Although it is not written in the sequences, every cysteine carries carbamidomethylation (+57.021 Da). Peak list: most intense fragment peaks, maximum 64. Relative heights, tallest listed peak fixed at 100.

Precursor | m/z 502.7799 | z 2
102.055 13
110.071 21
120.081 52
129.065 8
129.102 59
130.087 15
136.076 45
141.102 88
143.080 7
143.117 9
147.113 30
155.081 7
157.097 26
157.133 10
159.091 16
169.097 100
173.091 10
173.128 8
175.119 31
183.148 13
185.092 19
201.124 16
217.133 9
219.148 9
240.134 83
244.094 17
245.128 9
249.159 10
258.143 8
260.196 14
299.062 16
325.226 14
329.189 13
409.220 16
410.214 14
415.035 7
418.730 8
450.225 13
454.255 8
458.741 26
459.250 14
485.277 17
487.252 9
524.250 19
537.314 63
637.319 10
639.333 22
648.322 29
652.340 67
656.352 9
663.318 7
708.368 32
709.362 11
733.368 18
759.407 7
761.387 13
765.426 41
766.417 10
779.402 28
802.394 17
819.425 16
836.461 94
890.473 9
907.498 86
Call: PAAIDAYRK
Estimated confidence: 99%
Molecular formula: C45H73N13O13
Protein match: V-type proton ATPase subunit E (DPMN_054015, A0A9D4HSQ5)
Position in protein: 149-157
Residues the ladder does not order: A6-R8
Fragment ions: 147.113 is y1, 537.314 is y4, 652.340 is y5, 765.426 is y6, 836.461 is y7, 418.730 is y7(2+), 907.498 is y8, 454.255 is y8(2+), 169.097 is b2, 240.134 is b3, 129.102 is y1-18, 130.087 is y1-17, 890.473 is y8-17, 141.102 is a2, 143.080 is internal AA, 136.076 is imm Y

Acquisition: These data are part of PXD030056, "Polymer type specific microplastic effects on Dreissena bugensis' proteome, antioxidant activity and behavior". This sample is of Dreissena rostriformis bugensis origin. The sample: material: digestive gland. Protein cleavage by trypsin. The peptides were measured on Q Exactive HF-X.